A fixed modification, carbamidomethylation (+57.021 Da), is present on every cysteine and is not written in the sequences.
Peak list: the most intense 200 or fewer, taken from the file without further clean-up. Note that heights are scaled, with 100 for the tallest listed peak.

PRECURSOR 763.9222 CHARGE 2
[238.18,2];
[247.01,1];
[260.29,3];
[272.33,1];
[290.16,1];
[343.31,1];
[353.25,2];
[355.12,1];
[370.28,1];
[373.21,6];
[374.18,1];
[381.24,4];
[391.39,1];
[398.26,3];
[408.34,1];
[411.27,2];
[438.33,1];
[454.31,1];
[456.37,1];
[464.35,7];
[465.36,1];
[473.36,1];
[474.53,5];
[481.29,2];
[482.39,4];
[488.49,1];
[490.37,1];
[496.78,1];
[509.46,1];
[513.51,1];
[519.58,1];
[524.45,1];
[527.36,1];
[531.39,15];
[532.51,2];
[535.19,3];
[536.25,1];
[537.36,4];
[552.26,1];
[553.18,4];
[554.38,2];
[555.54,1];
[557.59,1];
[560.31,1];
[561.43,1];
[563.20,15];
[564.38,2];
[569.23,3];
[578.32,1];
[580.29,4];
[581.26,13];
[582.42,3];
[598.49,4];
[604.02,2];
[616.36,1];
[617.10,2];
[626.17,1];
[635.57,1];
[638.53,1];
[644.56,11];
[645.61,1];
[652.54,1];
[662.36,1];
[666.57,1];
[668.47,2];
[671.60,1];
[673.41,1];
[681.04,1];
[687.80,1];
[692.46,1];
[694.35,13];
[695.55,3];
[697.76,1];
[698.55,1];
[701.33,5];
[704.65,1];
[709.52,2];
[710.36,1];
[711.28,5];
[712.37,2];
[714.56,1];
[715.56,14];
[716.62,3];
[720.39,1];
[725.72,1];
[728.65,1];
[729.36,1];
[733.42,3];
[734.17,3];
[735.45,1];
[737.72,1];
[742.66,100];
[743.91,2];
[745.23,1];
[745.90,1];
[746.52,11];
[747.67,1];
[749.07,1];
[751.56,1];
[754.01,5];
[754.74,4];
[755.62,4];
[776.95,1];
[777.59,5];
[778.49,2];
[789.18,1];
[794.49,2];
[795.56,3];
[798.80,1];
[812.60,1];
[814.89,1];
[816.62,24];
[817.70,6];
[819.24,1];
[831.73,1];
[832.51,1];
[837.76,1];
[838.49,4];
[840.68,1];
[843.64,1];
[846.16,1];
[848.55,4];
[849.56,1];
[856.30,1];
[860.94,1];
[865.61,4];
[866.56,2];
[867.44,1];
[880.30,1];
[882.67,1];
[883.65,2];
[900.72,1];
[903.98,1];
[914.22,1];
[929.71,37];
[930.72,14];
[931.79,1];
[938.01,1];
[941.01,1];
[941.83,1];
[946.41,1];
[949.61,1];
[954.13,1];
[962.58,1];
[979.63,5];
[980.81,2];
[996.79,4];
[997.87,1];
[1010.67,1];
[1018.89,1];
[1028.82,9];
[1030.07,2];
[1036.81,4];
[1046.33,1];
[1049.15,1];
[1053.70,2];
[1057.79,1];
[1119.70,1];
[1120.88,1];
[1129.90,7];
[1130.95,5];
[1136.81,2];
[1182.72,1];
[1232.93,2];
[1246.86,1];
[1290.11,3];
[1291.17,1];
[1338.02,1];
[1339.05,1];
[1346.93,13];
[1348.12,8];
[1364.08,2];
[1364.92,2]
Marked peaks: 260.29 [y2]; 373.21 [y3]; 474.53 [y4]; 531.39 [y5]; 644.56 [y6]; 715.56 [y7]; 816.62 [y8]; 929.71 [y9]; 1028.82 [y10]; 1129.90 [y11]; 1346.93 [y13]; 398.26 [b3]; 598.49 [b5]; 711.28 [b6]; 580.29 [b5-H2O]; 581.26 [b5-NH3]; 694.35 [b6-NH3]; 865.61 [b8-H2O]; 374.18 [y3 isotope]; 532.51 [y5 isotope]; 582.42 [b5-NH3 isotope]; 645.61 [y6 isotope]; 712.37 [b6 isotope]; 716.62 [y7 isotope]; 817.70 [y8 isotope]; 866.56 [b8-H2O isotope]; 930.72 [y9 isotope]; 1130.95 [y11 isotope]; 1348.12 [y13 isotope]
Candidate: [+43.0058]-HGCTVLTALGTILK, probability 0.90
Matched intensity: 42%; Backbone bonds with an ion: 11 of 13; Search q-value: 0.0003; Order taken from the database: G2-C3, L13-K14

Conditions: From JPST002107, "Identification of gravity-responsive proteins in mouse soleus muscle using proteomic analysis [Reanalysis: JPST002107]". The biological source of the sample is Mus musculus. Sample conditions: strain: C57BL/6J; material: soleus muscle; treatment: spaceflight. Digested with trypsin. MS/MS acquired on LTQ Orbitrap Elite. Fragments were measured at unit resolution, so match them within 0.5 m/z.